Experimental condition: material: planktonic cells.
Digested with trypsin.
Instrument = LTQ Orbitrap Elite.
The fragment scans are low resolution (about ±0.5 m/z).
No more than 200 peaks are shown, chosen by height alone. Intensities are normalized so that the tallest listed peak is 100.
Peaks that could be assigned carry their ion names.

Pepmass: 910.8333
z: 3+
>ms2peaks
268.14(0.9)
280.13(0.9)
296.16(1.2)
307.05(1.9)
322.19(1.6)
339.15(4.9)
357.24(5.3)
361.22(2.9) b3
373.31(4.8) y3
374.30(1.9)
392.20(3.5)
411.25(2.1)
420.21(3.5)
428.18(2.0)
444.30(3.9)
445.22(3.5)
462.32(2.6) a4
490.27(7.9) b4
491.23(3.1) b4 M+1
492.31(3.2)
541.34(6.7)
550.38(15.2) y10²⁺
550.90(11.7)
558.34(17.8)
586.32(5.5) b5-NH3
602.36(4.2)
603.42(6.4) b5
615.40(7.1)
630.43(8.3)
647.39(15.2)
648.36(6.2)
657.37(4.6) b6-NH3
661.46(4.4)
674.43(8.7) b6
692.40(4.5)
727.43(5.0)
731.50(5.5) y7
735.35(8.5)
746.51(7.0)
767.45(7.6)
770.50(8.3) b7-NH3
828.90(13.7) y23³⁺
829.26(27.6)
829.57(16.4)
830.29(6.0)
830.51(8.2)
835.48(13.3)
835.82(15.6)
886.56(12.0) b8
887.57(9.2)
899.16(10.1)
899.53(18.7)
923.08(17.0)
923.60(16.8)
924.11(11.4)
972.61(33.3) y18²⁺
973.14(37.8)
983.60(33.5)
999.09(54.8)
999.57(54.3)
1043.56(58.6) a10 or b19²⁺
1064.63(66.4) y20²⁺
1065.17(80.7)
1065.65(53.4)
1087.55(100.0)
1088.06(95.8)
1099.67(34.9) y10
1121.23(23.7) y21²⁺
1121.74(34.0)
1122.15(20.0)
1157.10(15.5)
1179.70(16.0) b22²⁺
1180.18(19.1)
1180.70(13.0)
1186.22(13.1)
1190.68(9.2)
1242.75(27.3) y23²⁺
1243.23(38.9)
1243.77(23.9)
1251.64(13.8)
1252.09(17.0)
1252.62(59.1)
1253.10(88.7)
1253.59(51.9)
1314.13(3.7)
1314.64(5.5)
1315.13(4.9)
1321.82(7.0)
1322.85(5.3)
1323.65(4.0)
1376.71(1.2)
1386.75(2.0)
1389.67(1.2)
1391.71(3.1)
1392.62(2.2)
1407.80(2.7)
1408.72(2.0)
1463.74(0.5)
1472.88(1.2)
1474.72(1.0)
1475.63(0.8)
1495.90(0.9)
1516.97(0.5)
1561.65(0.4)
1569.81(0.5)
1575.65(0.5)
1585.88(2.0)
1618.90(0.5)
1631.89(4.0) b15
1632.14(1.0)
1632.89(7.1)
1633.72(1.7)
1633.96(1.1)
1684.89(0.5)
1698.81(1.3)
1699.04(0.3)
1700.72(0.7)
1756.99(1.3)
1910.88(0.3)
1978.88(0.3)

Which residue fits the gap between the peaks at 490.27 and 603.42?
Spacing 113.15 -> leucine or isoleucine (L/I), residue mass 113.08.

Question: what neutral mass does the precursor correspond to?
That works out to 2729.478 Da: (m/z − 1.00728) × 3.

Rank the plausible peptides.
FVNEIALVGQAFVKDPDRSVGDLLK [0.99]

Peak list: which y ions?
y3, y7, y10, y18, y20, y21 and y23.

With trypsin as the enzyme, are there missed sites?
2, namely after K14 and R18.

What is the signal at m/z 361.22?
m/z 361.22 is identified as b3, representing the first 3 residues (FVN), charge 1+.